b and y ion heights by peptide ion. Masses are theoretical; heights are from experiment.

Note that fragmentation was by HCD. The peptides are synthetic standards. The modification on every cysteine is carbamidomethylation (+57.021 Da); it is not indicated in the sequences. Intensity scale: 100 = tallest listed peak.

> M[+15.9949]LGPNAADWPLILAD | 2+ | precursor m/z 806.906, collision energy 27
134.04|9 <y1>
205.08|29 <y2>
261.13|11 <b2>
318.17|42 <y3>
431.25|10 <y4>
529.24|4 <b5>
600.28|9 <b6>
641.39|25 <y6>
671.32|9 <b7>
786.35|23 <b8>
827.47|5 <y7>
972.42|71 <b9>
1182.56|100 <b11>
1295.65|56 <b12>
1295.66|56 <y12>
1408.73|6 <b13>

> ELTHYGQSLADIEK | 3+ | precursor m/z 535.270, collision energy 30
147.11|37 <y1>
243.13|11 <b2>
276.16|18 <y2>
288.16|3 <y5^2+>
344.70|5 <y6^2+>
389.24|22 <y3>
481.24|7 <b4>
504.27|32 <y4>
575.30|100 <y5>
644.30|4 <b5>
681.34|9 <y12^2+>
688.39|22 <y6>
701.33|9 <b6>
729.35|6 <b13^2+>
775.42|27 <y7>
829.38|4 <b7>
916.42|4 <b8>

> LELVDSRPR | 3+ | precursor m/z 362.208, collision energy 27
175.12|3 <y1>
214.64|1 <y3^2+>
243.13|18 <b2>
258.16|80 <y4^2+>
272.17|7 <y2>
315.67|6 <y5^2+>
356.22|1 <b3>
365.20|14 <y6^2+>
421.75|100 <y7^2+>
428.27|1 <y3>
486.27|68 <y8^2+>
515.30|3 <y4>
630.33|5 <y5>
729.40|2 <y6>
842.48|1 <y7>

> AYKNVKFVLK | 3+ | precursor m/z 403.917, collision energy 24
147.11|35 <y1>
235.11|13 <b2>
253.67|4 <y4^2+>
260.20|13 <y2>
317.72|5 <y5^2+>
352.71|5 <b6^2+>
359.27|8 <y3>
367.25|3 <y6^2+>
424.27|10 <y7^2+>
426.24|7 <b7^2+>
475.78|11 <b8^2+>
488.32|100 <y8^2+>
506.33|40 <y4>
532.32|12 <b9^2+>
569.85|82 <y9^2+>
576.31|17 <b5>
634.43|8 <y5>
704.41|5 <b6>
733.50|3 <y6>
847.54|13 <y7>

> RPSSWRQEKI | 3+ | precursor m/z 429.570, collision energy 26
132.10|19 <y1>
254.16|2 <b2>
260.20|4 <y2>
307.66|2 <b5^2+>
341.19|2 <b3>
385.71|7 <b6^2+>
428.23|6 <b4>
430.24|61 <y6^2+>
449.74|7 <b7^2+>
514.26|46 <b8^2+>
517.30|1 <y4>
565.80|7 <y9^2+>
578.30|100 <b9^2+>
673.40|1 <y5>
1033.54|1 <y8>